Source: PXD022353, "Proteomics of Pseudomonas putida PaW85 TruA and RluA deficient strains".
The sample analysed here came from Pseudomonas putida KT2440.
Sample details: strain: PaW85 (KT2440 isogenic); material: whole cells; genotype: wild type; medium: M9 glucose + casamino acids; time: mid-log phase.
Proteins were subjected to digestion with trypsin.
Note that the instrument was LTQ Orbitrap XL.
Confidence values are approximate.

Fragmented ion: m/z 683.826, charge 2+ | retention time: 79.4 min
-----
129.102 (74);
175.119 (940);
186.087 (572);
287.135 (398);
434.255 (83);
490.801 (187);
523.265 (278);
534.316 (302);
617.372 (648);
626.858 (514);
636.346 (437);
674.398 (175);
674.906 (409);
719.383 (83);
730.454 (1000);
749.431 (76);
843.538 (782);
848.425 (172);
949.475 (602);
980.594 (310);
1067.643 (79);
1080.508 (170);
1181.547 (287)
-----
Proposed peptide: GQTMTEAVDKMR
Certainty: very strong
Mods: none; Chemical formula: C54H95N17O20S2; Explained intensity: 39%; From protein: Carboxy-terminal-processing protease (ctpA, Q88CX2); Location: 154-165; Organism: Pseudomonas putida
Peaks accounted for:
- y1, 175.119
- b2, 186.087
- b3, 287.135
- y3, 434.255
- y6, 719.383
- y7, 848.425
- y8, 949.475
- y9, 1080.508
- y10, 1181.547